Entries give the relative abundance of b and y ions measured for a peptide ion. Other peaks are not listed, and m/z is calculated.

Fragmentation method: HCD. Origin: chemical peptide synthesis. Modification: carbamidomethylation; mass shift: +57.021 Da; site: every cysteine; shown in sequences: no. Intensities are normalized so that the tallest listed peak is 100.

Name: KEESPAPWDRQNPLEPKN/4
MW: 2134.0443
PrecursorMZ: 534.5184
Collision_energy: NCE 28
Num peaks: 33
133.061 7 y1
244.129 1 y4^2+
258.145 2 b2
261.156 6 y2
286.140 14 b5^2+
321.658 3 b6^2+
349.198 9 y6^2+
358.208 47 y3
370.185 2 b7^2+
387.187 2 b3
470.248 3 y8^2+
474.219 59 b4
480.229 6 b12^3+
487.251 13 y4
498.588 82 y12^3+
512.579 1 b13^3+
548.299 2 y9^2+
554.618 1 y14^3+
571.272 3 b5
600.335 4 y5
605.812 15 y10^2+
642.309 56 b6
662.818 4 b11^2+
697.388 7 y6
698.852 27 y11^2+
719.839 52 b12^2+
739.362 13 b7
747.378 100 y12^2+
768.365 1 b13^2+
782.897 2 y13^2+
811.431 1 y7
824.908 2 b14^2+
1040.468 2 b9

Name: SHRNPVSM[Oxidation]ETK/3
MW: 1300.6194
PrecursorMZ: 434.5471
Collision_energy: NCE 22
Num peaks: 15
147.113 10 y1
225.098 11 b2
248.125 7 b4^2+
248.160 27 y2
296.651 25 b5^2+
306.139 4 y5^2+
346.185 79 b6^2+
389.701 4 b7^2+
404.199 19 y7^2+
495.242 15 b4
527.740 44 b9^2+
539.271 32 y9^2+
578.264 16 b10^2+
607.801 6 y10^2+
611.271 100 y5

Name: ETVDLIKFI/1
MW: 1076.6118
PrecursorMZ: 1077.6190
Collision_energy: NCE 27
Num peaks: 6
407.265 74 y3
445.193 38 b4
520.349 18 y4
558.277 100 b5
671.361 52 b6
946.524 99 b8

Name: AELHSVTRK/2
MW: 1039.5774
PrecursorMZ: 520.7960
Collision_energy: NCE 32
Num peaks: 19
147.113 11 y1
201.087 38 b2
303.214 2 y2
314.171 4 b3
364.214 82 y6^2+
404.262 10 y3
420.756 55 y7^2+
447.743 12 b8^2+
451.230 17 b4
485.277 12 y8^2+
503.330 18 y4
538.262 6 b5
590.362 100 y5
637.330 4 b6
727.421 52 y6
738.378 1 b7
840.505 15 y7
894.479 3 b8
969.548 1 y8

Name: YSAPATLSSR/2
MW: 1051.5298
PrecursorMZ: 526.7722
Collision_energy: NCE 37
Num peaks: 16
175.119 8 y1
251.103 12 b2
262.151 3 y2
282.161 1 y5^2+
322.140 1 b3
349.183 13 y3
366.206 32 y7^2+
401.725 2 y8^2+
419.193 1 b4
445.241 2 y9^2+
462.267 15 y4
563.315 47 y5
634.352 48 y6
731.405 100 y7
802.442 24 y8
889.474 24 y9

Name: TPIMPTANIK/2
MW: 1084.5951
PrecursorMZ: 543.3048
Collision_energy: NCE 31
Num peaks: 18
147.113 10 y1
199.108 20 b2
260.197 2 y2
312.192 30 b3
322.192 7 y6^2+
374.240 3 y3
387.713 3 y7^2+
443.232 11 b4
445.277 4 y4
492.781 22 y9^2+
546.325 4 y5
643.377 100 y6
712.370 1 b7
774.418 54 y7
826.413 1 b8
887.502 25 y8
939.497 3 b9
984.555 3 y9

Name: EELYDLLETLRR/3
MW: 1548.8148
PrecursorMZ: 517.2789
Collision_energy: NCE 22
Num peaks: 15
175.119 1 y1
222.656 1 y3^2+
259.092 5 b2
273.180 1 y4^2+
337.701 4 y5^2+
372.177 1 b3
394.243 11 y6^2+
450.785 17 y7^2+
508.298 91 y8^2+
535.240 1 b4
545.352 1 y4
589.830 100 y9^2+
646.372 42 y10^2+
674.394 1 y5
710.893 2 y11^2+

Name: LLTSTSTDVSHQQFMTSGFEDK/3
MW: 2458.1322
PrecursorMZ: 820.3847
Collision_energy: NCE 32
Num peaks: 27
147.113 23 y1
227.175 100 b2
262.140 55 y2
328.223 20 b3
391.182 21 y3
538.251 14 y4
595.263 36 y10^2+
595.272 36 y5
659.293 3 y11^2+
682.304 47 y6
727.822 21 y12^2+
771.338 17 y13^2+
783.352 47 y7
820.872 18 y14^2+
878.386 15 y15^2+
914.392 35 y8
928.910 17 y16^2+
972.426 38 y17^2+
1022.949 26 y18^2+
1061.461 36 y9
1066.465 26 y19^2+
1116.989 47 y20^2+
1173.531 15 y21^2+
1189.519 20 y10
1317.578 25 y11
1454.637 18 y12
1541.669 23 y13

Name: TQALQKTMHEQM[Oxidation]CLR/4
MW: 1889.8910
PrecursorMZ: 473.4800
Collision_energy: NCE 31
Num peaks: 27
175.119 42 y1
230.114 66 b2
288.203 17 y2
298.138 5 y4^2+
301.151 28 b3
362.167 5 y5^2+
414.235 10 b4
426.689 5 y6^2+
448.234 48 y3
450.542 4 y10^3+
493.228 11 y11^3+
495.218 39 y7^2+
530.923 33 y12^3+
554.602 100 y13^3+
560.738 24 y8^2+
584.793 7 b10^2+
595.269 25 y4
597.288 16 y14^3+
611.262 72 y9^2+
675.310 82 y10^2+
723.328 25 y5
739.339 41 y11^2+
795.881 11 y12^2+
831.400 9 y13^2+
852.370 24 y6
989.429 9 y7
1120.470 3 y8

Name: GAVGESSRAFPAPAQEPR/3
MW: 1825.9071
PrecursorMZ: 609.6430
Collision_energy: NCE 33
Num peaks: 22
129.066 10 b2
175.119 22 y1
228.134 8 b3
272.172 30 y2
349.185 38 y6^2+
372.685 5 b8^2+
433.230 5 y8^2+
529.273 16 y4
530.265 9 b11^2+
565.783 8 b12^2+
600.310 21 y5
697.363 84 y6
707.365 29 y13^2+
744.363 5 b8
768.400 11 y7
771.887 22 y14^2+
800.397 100 y15^2+
815.401 20 b9
849.932 9 y16^2+
865.453 45 y8
962.469 20 b10
1130.559 7 b12

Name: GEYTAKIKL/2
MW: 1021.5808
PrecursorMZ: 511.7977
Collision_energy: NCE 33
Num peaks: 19
132.102 30 y1
187.071 100 b2
260.197 72 y2
286.710 2 y5^2+
337.234 16 y6^2+
350.135 24 b3
373.281 29 y3
418.766 82 y7^2+
446.250 10 b8^2+
451.182 17 b4
483.287 6 y8^2+
501.376 35 y4
522.219 12 b5
572.413 77 y5
650.314 5 b6
673.461 100 y6
763.398 29 b7
836.524 67 y7
891.493 4 b8

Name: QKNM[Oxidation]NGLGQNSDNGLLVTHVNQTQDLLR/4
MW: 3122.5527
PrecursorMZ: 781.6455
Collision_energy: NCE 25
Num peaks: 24
175.119 26 y1
401.287 19 y3
430.208 11 b8^2+
551.259 12 b10^2+
612.328 18 y10^2+
662.852 37 y11^2+
712.386 50 y12^2+
745.420 20 y6
768.928 100 y13^2+
802.388 23 b7
825.470 26 y14^2+
853.981 63 y15^2+
859.409 18 b8
873.479 20 y7
908.432 11 b25^3+
911.003 62 y16^2+
968.516 69 y17^2+
987.522 57 y8
1012.032 54 y18^2+
1019.492 11 b19^2+
1069.053 54 y19^2+
1086.590 23 y9
1161.594 15 y21^2+
1324.697 17 y11